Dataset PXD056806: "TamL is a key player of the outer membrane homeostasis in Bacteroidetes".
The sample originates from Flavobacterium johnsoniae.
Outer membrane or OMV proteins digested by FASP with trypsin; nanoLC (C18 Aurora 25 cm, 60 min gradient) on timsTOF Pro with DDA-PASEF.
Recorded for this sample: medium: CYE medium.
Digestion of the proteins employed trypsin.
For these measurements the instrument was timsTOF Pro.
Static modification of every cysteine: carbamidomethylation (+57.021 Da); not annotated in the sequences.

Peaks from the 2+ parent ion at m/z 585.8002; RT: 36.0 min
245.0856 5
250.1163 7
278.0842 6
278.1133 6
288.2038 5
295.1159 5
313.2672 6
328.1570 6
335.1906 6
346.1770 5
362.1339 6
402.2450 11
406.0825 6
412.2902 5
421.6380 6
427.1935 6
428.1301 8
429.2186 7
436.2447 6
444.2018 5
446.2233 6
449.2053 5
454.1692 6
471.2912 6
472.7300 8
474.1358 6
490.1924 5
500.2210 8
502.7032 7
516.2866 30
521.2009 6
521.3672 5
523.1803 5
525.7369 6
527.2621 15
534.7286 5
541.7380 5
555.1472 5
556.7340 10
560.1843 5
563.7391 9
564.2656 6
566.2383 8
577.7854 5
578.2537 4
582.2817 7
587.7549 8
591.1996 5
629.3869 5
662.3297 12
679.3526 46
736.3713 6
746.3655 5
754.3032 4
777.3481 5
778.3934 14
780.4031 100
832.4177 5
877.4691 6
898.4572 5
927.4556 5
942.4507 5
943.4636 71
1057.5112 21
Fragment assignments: 288.2038 = y2 +LR, 402.2450 = y3 +N, 516.2866 = y4 +N, 679.3526 = y5 +Y, 780.4031 = y6 +T, 943.4636 = y7 +Y, 1057.5112 = y8 +N, 662.3297 = y5-NH3, 250.1163 = int. NY-CO, 278.1133 = int. NY
Best match: LNYTYNNLR (confident)
Mods: none
Chemical formula: C52H79N15O16
Calculated mass: 1169.5829 Da
Precursor mass error: +2.5 ppm
Backbone bonds with an ion: 7 of 8
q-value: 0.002
Observed mass: 1169.586 Da
Termini: one end was not made by the enzyme